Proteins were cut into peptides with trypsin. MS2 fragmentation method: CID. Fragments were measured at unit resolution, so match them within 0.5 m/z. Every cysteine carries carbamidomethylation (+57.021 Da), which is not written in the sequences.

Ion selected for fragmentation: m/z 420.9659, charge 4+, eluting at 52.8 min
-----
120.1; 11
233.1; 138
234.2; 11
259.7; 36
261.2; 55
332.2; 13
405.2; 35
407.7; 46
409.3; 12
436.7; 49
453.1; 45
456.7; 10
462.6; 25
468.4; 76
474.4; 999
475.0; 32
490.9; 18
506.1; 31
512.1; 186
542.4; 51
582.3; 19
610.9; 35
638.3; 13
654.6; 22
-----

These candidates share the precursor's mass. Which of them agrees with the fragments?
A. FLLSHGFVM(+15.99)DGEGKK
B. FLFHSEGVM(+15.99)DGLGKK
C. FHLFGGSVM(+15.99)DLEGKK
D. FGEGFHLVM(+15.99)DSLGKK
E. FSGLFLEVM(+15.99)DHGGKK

A, peptide FLLSHGFVM(+15.99)DGEGKK. The matched b and y ions number 11 for A, 5 for B, 4 for C, 2 for D and 3 for E.

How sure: high
Peaks accounted for: 474.4 is y13³⁺, 512.1 is y14³⁺, 233.1 is a2, 261.2 is b2, 542.4 is y10²⁺, 436.7 is y12³⁺, 407.7 is y11³⁺, 259.7 is y5²⁺, 654.6 is y12²⁺